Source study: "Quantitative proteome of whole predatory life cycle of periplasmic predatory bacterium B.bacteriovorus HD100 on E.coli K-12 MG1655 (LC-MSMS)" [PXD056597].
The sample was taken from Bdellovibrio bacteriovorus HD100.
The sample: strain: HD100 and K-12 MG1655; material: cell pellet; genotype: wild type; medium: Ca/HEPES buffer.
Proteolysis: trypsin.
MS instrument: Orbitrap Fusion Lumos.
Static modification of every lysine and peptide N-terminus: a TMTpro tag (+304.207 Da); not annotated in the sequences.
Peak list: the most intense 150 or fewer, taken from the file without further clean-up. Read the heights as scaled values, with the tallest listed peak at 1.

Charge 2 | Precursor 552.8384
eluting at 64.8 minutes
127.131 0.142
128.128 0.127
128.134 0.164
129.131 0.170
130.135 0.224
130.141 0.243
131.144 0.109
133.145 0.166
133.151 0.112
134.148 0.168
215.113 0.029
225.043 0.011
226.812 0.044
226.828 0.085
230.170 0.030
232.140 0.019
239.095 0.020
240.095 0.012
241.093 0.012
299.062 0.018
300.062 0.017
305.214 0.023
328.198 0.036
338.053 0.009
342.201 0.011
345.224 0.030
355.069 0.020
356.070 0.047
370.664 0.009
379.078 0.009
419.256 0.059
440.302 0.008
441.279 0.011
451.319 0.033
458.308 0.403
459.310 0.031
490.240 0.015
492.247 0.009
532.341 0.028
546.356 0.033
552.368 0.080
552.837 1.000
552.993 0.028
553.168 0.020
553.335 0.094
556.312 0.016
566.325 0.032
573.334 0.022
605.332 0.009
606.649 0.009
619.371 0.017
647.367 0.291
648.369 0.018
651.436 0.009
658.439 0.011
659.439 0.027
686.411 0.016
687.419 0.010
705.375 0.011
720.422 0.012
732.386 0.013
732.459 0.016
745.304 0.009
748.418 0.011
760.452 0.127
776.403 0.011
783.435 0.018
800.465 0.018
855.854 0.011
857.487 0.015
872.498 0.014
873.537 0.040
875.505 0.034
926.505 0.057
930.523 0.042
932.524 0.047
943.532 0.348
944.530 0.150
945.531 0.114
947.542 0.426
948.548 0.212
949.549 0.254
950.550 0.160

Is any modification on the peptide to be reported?
No, nothing to report.

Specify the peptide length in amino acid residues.
7 residues long.

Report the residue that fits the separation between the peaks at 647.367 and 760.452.
The gap amounts to 113.085; the matching residue is leucine or isoleucine (L/I) at residue mass 113.084.

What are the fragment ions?
127.13 = tag reporter, 128.13 = tag reporter, 128.13 = tag reporter, 129.13 = tag reporter, 130.14 = tag reporter, 130.14 = tag reporter, 131.14 = tag reporter, 133.15 = tag reporter, 133.15 = tag reporter, 134.15 = tag reporter, 215.11 = y2-NH3, 232.14 = y2, 305.21 = cleaved tag, 328.20 = y3-NH3, 342.20 = int(LDI), 345.22 = y3, 419.26 = b1, 441.28 = y4-NH3, 458.31 = y4, 459.31 = y4 isotope, 532.34 = b2, 552.84 = parent++, 553.34 = parent++ isotope, 556.31 = y5-NH3, 573.33 = y5, 619.37 = a3, 647.37 = b3, 648.37 = b3 isotope, 732.46 = a4, 760.45 = b4, 873.54 = b5

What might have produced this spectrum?
- NLDILGR, probability 0.98